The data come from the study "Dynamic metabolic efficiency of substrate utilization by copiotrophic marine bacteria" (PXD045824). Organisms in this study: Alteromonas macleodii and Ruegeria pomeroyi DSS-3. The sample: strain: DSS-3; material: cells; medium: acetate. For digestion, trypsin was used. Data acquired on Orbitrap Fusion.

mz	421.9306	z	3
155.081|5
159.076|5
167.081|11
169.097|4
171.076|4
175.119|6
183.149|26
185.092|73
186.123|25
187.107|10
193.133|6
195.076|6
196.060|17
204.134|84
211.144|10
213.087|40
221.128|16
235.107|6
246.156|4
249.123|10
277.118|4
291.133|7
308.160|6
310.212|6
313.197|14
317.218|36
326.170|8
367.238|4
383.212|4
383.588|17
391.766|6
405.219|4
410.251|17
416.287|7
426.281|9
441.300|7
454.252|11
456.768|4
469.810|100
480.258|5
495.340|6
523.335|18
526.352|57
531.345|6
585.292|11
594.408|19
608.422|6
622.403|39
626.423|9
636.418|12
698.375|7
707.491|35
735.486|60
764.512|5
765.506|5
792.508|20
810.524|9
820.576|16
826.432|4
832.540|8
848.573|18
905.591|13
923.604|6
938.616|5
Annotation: y9^2+ = 469.810, y2 = 204.134, a2 = 185.092, y10^2+ = 526.352, b2 = 213.087, y3 = 317.218, int PL-CO = 183.149, y2-H2O = 186.123, int PLGVR = 523.335, int GVRP = 410.251, y11^3+ = 383.588, int GVR = 313.197, int PL = 211.144, y2-NH3 = 187.107, y6 = 626.423, int LGVR = 426.281, b3 = 326.170, y4 = 416.287, y8^2+ = 441.300, y7^2+ = 391.766, int PLV = 310.212, b2-H2O = 195.076, b3-H2O = 308.160, y9 = 938.616
Possible identities:
  DPLGVRPLVLGK (prob. 99%)
Monoisotopic mass: 1262.7711 Da
Share of listed intensity explained: 57%
Bond coverage: 9 of 11
Protein match: Amidophosphoribosyltransferase (purF, Q5LQ19)
Protein positions: 197-208
Neutral mass: 1262.770 Da
Residues the ladder does not order: P7-L8, G11-K12
Apparently also in the isolation window: SAFEQLMAHAR (3+, m/z 420.88): b2 = 159.076, y1 = 175.119, y2 = 246.156, y3 = 383.212, y4 = 454.252, y5 = 585.292, y6 = 698.375, y7 = 826.432